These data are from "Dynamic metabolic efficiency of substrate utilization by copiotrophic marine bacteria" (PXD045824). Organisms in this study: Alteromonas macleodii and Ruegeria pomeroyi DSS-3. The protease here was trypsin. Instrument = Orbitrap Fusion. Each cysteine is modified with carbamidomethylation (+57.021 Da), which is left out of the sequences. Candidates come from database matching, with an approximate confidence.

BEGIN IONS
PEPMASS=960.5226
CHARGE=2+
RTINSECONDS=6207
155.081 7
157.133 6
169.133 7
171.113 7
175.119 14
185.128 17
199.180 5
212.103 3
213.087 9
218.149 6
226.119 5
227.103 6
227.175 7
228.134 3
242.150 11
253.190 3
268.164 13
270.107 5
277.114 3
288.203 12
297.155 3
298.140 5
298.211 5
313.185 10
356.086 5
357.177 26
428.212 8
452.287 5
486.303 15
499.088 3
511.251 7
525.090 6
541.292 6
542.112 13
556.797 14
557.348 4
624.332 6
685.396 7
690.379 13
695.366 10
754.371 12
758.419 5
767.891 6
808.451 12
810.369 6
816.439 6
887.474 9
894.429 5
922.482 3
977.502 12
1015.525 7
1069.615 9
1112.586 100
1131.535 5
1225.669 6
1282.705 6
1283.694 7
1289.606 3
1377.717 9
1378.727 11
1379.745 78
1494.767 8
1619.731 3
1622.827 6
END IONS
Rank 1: LALGADPGLPQAMQAPLTR (very high, 99%)
Calculated monoisotopic mass: 1919.0299 Da
Precursor error: +0.4 ppm
From protein: FAD dependent oxidoreductase domain-containing protein (SPO3465, Q5LMU7)
Protein positions: 393-411
Organism: Ruegeria pomeroyi
Neutral mass: 1919.031 Da
Residues whose order the peaks leave open: L1-A2, G4-A5, Q14-A15, P16-T18
Explained peaks: 155.081 PG internal; 157.133 a2; 171.113 LG internal; 175.119 y1; 185.128 b2; 213.087 DP internal; 226.119 PQ internal; 242.150 ALG internal; 268.164 PGL internal; 270.107 DPG internal; 297.155 PQA internal; 298.211 b3; 313.185 ALGA internal; 357.177 LGAD internal; 486.303 y4; 541.292 b6; 556.797 y10++; 685.396 y6; 690.379 y13++; 695.366 b8; 808.451 b9; 816.439 y7; 887.474 y8; 1015.525 y9; 1112.586 y10; 1225.669 y11; 1282.705 y12; 1379.745 y13; 1494.767 y14; 1622.827 y16